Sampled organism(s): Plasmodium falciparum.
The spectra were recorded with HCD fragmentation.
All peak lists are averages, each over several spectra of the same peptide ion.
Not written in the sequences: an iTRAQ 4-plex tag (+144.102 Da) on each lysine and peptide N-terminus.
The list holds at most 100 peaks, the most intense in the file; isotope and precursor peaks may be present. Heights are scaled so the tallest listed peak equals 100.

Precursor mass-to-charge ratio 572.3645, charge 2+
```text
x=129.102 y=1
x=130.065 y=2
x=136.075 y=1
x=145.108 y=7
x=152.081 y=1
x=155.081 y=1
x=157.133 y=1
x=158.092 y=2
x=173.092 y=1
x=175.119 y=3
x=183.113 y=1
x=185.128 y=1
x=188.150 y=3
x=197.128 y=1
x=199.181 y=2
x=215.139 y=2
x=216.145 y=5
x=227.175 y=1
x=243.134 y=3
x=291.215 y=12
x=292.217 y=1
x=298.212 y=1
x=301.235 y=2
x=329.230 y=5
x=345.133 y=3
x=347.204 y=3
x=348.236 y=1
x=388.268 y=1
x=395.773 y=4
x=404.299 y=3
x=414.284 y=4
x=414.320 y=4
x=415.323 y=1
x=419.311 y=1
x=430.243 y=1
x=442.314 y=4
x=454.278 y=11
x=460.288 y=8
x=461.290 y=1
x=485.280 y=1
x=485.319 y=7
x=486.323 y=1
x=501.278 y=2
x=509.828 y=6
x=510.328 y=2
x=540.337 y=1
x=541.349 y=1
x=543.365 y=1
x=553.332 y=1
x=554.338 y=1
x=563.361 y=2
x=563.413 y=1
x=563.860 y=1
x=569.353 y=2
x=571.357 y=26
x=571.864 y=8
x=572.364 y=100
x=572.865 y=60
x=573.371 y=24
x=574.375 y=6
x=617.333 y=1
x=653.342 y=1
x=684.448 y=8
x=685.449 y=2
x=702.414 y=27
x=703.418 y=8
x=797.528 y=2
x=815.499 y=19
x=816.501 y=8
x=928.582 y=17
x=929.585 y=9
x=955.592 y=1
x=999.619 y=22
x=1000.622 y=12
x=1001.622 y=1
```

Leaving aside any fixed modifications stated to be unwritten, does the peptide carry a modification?
No, nothing to report.

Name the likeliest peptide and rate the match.
ALIEILATR
Confidence: 99%

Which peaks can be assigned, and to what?
175.119: y1
347.204: y3
460.288: y4
702.414: y6
815.499: y7
928.582: y8
216.145: b1
329.230: b2
442.314: b3
797.528: b6
158.092: y1-NH3
188.150: a1
301.235: a2
414.320: a3
563.361: precursor-H2O++
572.364: precursor++
155.081: AT-H2O internal
157.133: LA-CO internal
173.092: AT internal
185.128: LA internal
199.181: LI-CO internal
215.139: IE-CO internal
227.175: LI internal
243.134: IE internal
298.212: ILA internal
145.108: tag ion
415.323: a3 iso1
461.290: y4 iso1
563.860: precursor-H2O++ iso1
572.865: precursor++ iso1
573.371: precursor++ iso2
703.418: y6 iso1
816.501: y7 iso1
929.585: y8 iso1

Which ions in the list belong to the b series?
b1, b2, b3 and b6.

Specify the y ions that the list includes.
y1, y3, y4, y6, y7 and y8.